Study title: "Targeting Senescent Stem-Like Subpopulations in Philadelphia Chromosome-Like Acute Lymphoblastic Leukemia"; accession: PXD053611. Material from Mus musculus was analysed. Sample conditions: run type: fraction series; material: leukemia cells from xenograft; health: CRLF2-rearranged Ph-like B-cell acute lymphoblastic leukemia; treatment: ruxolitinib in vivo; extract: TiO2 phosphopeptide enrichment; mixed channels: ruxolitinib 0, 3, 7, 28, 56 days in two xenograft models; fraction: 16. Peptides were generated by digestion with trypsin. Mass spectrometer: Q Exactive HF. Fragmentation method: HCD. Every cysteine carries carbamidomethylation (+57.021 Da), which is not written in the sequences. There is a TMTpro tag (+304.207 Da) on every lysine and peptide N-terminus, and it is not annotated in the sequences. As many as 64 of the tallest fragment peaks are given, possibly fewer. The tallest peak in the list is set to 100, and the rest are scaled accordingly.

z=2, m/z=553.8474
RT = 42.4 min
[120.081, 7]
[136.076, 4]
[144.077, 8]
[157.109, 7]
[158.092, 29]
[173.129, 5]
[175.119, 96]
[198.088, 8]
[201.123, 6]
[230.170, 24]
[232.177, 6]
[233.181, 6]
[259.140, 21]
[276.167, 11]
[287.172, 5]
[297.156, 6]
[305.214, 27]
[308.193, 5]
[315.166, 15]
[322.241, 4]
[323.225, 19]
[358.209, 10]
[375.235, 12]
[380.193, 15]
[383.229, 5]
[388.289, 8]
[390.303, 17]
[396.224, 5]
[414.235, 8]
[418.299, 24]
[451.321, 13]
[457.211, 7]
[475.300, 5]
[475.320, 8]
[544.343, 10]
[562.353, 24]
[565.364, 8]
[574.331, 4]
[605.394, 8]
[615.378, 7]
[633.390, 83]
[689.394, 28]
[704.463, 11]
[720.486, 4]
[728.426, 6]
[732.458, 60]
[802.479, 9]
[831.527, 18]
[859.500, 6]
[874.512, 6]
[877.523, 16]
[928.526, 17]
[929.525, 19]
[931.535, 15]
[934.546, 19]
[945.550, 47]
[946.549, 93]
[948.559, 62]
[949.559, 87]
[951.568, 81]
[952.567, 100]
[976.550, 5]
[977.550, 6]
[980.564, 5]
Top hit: LGSAVVTR - 99%
Backbone bonds with an ion: 7 of 7
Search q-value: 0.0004
Source protein: Delta-1-pyrroline-5-carboxylate synthase (Aldh18a1, Q9Z110)
Position in protein: 77-84
Measured neutral mass: 1105.680 Da
Residues the ladder does not order: none
Annotation: 157.11 [y1-H2O] | 158.09 [y1-NH3] | 175.12 [y1] | 259.14 [y2-NH3] | 276.17 [y2] | 305.21 [cleaved tag] | 315.17 [int GSAV] | 358.21 [y3-NH3] | 375.24 [y3] | 390.30 [a1] | 418.30 [b1] | 475.32 [b2] | 544.34 [b3-H2O] | 562.35 [b3] | 605.39 [a4] | 615.38 [b4-H2O] | 633.39 [b4] | 689.39 [y7] | 704.46 [a5] | 732.46 [b5] | 831.53 [b6]